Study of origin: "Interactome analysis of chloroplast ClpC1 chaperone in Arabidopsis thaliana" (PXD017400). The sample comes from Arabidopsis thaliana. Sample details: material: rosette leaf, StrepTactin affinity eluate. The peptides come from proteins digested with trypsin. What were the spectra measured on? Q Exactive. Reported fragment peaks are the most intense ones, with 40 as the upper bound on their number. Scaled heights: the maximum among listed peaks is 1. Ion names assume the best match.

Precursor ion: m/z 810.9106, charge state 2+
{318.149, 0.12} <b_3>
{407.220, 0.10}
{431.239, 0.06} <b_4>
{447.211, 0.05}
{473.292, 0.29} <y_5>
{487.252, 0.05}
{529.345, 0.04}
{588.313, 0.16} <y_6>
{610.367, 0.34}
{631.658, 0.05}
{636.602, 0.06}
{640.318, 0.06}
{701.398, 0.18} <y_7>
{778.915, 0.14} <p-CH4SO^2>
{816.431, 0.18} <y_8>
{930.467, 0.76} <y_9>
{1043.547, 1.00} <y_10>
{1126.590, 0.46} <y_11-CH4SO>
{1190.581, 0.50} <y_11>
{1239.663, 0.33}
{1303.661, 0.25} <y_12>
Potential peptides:
1. MSVLM(ox)INDIDAGLGR	near certain
Elemental formula: C67H117N19O23S2
Monoisotopic mass: 1619.8011 Da
Intensity explained: 79%
Observed mass: 1619.807 Da
Residues whose order the peaks leave open: M1-V3, A11-R15